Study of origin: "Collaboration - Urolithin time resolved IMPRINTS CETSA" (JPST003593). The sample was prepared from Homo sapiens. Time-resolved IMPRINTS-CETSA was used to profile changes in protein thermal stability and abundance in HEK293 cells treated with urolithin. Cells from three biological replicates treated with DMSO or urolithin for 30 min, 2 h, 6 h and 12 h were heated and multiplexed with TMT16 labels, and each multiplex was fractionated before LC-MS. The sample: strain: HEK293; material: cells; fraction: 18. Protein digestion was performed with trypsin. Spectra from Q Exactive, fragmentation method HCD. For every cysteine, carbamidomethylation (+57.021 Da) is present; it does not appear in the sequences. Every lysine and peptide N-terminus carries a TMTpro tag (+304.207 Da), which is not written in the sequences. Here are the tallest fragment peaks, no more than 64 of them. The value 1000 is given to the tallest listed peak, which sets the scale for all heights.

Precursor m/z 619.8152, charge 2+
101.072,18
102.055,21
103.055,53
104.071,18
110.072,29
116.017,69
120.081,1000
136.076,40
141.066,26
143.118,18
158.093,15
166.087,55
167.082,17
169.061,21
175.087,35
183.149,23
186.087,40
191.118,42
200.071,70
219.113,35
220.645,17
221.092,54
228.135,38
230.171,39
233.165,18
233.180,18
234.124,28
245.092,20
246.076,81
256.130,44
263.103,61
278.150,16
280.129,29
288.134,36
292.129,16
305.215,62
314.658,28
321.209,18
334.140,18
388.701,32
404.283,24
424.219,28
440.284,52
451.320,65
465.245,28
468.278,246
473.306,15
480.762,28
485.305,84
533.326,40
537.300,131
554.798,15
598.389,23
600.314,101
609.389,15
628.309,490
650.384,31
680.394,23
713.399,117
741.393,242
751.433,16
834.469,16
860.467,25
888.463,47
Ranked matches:
  YCIFANF	very high, 99%
Calculated mass: 1237.6126 Da | Matched intensity: 64% | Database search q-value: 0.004 | Neutral mass: 1237.616 Da | Order not shown by the fragments: none
Fragment annotation: 120.081: F immonium; 628.309: b2+; 468.278: b1+; 741.393: b3+; 713.399: a3+; 600.314: a2+; 305.215: tag ion; 263.103: y2-NH3+; 166.087: y1+; 440.284: a1+; 888.463: b4+; 191.118: int. FA-CO; 136.076: Y immonium; 186.087: int. AN; 219.113: int. FA; 280.129: y2+; 860.467: a4+; 334.140: y3-NH3+; 158.093: int. AN-CO